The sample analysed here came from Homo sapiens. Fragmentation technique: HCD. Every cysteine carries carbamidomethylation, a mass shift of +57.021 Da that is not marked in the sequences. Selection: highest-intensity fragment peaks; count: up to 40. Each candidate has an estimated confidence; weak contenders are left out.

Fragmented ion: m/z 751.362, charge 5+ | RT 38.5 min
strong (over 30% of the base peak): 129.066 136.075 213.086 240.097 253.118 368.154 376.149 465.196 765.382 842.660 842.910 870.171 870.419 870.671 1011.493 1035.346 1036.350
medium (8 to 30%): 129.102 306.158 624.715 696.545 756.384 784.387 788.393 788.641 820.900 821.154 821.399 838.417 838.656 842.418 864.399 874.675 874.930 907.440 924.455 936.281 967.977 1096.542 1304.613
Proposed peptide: EQQSEENASTKNLTGLSSGTEKKPHYMEVLEMR picked at isotope +1
Estimated confidence: low
Other contenders: n/a
Measured neutral mass: 3751.774 Da (M+1 peak)
Assigned peaks:
240.097  b2-H2O
136.075  imm(Y)
1011.493  y17++
368.154  b3-H2O
306.158  y2
1304.613  y10
967.977  y16++
924.455  y15++
907.440  y7
1096.542  y19++